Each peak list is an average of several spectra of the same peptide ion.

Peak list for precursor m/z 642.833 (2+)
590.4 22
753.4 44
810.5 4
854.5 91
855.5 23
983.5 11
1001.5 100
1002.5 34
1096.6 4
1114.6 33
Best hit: AVIFTYNSVDR
Assignment confidence: firm
Mods: none
Formula: C58H89N15O18
Theoretical neutral mass: 1283.6510 Da
Share of listed intensity explained: 99%
Backbone bonds with an ion: 5 of 10
Residues whose order the peaks leave open: A1-V2, N7-R11
Fragment matches:
* 590.4 = y5
* 753.4 = y6
* 854.5 = y7
* 855.5 = y7 13C
* 983.5 = y8-H2O
* 1001.5 = y8
* 1002.5 = y8 13C
* 1096.6 = y9-H2O
* 1114.6 = y9

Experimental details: Source organism: Zea mays. MS/MS fragmentation: HCD. Fragment masses are of low resolution, good to about 0.5 m/z.